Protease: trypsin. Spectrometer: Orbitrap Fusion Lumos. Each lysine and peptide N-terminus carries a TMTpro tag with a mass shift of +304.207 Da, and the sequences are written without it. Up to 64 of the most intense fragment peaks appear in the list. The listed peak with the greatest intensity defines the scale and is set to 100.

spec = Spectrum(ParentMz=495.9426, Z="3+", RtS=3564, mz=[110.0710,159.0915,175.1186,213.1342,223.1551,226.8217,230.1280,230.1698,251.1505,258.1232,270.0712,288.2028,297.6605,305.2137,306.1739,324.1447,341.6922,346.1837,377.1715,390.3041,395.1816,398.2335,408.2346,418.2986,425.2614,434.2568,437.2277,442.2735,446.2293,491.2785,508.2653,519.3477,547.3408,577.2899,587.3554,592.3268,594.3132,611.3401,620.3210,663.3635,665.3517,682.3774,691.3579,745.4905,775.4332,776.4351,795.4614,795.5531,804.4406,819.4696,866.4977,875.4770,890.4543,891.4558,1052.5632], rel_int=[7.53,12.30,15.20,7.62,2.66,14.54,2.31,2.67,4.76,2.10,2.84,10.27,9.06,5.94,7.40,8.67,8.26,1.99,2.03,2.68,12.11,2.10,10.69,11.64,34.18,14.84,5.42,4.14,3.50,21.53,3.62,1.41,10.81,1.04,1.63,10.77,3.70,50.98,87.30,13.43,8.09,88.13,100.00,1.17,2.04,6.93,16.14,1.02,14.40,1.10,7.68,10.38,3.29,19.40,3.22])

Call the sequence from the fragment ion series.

A neutral mass of 1484.806 Da follows from the precursor at m/z 495.9426 with charge 3+.

y ladder from the C-terminus, baseline water + proton = 19.018:
y1 175.1186: +156.1008 = R
y2 288.2028: +113.0842 = L/I
y3 425.2614: +137.0586 = H
y4 611.3401: +186.0787 = W
y5 682.3774: +71.0373 = A
y6 795.4614: +113.0840 = L/I
y7 866.4977: +71.0363 = A
y(n) 1052.5632: +186.0655 = a gap consistent with W, or A + D, or E + G
MH+ - last y ion: 433.25 = E with the terminal +304.21

b ladder as read from the N-terminus, with a proton (1.007) as the base:
b1 434.2568: +433.2495 = E with the terminal +304.21
b2 491.2785: +57.0217 = G
b3 620.3210: +129.0425 = E
b4 691.3579: +71.0369 = A
b5 804.4406: +113.0827 = L/I
b6 875.4770: +71.0364 = A

So the match is EGEAIAWHLR, and its mass works out to 1484.806 Da. The masses do not tell L from I, so that choice is not read from the ladders.

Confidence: 99%
Peak labels: 175.12 = y1 | 288.20 = y2 | 425.26 = y3 | 213.13 = y3²⁺ | 611.34 = y4 | 306.17 = y4²⁺ | 682.38 = y5 | 341.69 = y5²⁺ | 795.46 = y6 | 398.23 = y6²⁺ | 866.50 = y7 | 1052.56 = y9 | 434.26 = b1 | 491.28 = b2 | 620.32 = b3 | 691.36 = b4 | 804.44 = b5 | 875.48 = b6 | 408.23 = y3-NH3 | 594.31 = y4-NH3 | 297.66 = y4-NH3²⁺ | 665.35 = y5-NH3 | 592.33 = a3 | 663.36 = a4 | 223.16 = int. HL-CO | 230.13 = int. AW-CO | 251.15 = int. HL | 258.12 = int. AW | 324.14 = int. WH | 395.18 = int. AWH | 437.23 = int. WHL | 508.27 = int. IAWH | 110.07 = imm(H) | 159.09 = imm(W) | 305.21 = tag ion